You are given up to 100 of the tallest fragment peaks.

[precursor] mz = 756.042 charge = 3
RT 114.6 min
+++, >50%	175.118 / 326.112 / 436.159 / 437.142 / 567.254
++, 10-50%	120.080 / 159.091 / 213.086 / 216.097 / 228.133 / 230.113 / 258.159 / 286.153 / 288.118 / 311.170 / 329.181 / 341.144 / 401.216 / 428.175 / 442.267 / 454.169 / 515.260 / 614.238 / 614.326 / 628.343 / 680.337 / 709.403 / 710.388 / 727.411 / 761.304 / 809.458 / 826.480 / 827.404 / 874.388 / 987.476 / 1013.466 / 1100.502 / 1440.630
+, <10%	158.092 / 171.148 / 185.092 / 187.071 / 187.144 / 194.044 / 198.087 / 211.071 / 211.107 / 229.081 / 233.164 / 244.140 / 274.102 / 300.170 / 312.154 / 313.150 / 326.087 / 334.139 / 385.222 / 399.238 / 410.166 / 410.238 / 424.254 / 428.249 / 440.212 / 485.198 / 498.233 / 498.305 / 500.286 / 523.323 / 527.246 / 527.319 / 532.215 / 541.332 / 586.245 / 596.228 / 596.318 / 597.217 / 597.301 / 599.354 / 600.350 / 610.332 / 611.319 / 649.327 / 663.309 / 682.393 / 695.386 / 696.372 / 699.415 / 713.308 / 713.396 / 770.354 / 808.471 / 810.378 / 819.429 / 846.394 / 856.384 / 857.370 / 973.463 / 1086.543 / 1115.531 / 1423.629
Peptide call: INTLWVVPDQSGEFLIQC(+47.98)R (90%)
PTMs: trioxidation on C18; Formula: C100H156N26O32S; Matched intensity: 80%; From protein: Putative heme-copper oxidase subunit II (coxB, A0A060HPG5); Protein positions: 102-120; Protein's organism: Nitrososphaera viennensis; Neutral mass: 2265.104 Da
Fragment assignments:
- y3-NH3, 437.14
- y1, 175.12
- y4, 567.25
- y2, 326.11
- y3-H2O, 436.16
- y5, 680.34
- b3, 329.18
- PDQ internal, 341.14
- y3, 454.17
- y6, 827.40
- b6, 727.41
- b3-H2O, 311.17
- Imm-F, 120.08
- PD internal, 213.09
- b2, 228.13
- PDQSGE internal, 614.24
- b7, 826.48
- Imm-W, 159.09
- WV internal, 286.15
- b6-NH3, 710.39
- b5, 628.34
- NTLW internal, 515.26
- y9, 1100.50
- y8, 1013.47
- PDQS internal, 428.18
- b4, 442.27
- b7-NH3, 809.46
- WV-CO internal, 258.16
- y12, 1440.63
- NT internal, 216.10
- TLW internal, 401.22
- b6-H2O, 709.40
- LW internal, 300.17
- LWV internal, 399.24
- b7-H2O, 808.47
- WVV internal, 385.22
- a5, 600.35
- b4-H2O, 424.25
- NT-H2O internal, 198.09
- TLWV internal, 500.29
- VPDQ internal, 440.21
- PD-CO internal, 185.09
- GE internal, 187.07
- b2-NH3, 211.11
- b5-NH3, 611.32
- y6-NH3, 810.38
- y8-H2O++, 498.23
- b3-NH3, 312.15
- SGE internal, 274.10
- y13++, 770.35
- y1-NH3, 158.09
- LWVV internal, 498.31
- a6, 699.42
- y5-NH3, 663.31
- b5-H2O, 610.33
- GEF internal, 334.14
- PDQSG internal, 485.20

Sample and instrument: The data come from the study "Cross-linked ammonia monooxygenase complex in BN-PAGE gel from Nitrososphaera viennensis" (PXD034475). The sample was sourced from Nitrososphaera viennensis EN76. The study investigates the subunit composition and structure of the archaeal ammonia monooxygenase (AMO) complex. This dataset holds the in-gel DSSO cross-linking of the AMO band cut from a blue-native PAGE gel of Nitrososphaera viennensis membrane extracts, one sample measured with and without FAIMS at several compensation voltages. Recorded for this sample: strain: EN76; material: membrane protein complex (ammonia monooxygenase band); treatment: DSSO cross-linking; medium: freshwater medium with ammonium chloride and pyruvate, continuous culture; extract: DDM membrane extract, BN-PAGE band 7. Protein cleavage by trypsin. Peptides were fragmented with HCD and the spectra were recorded on Q Exactive HF.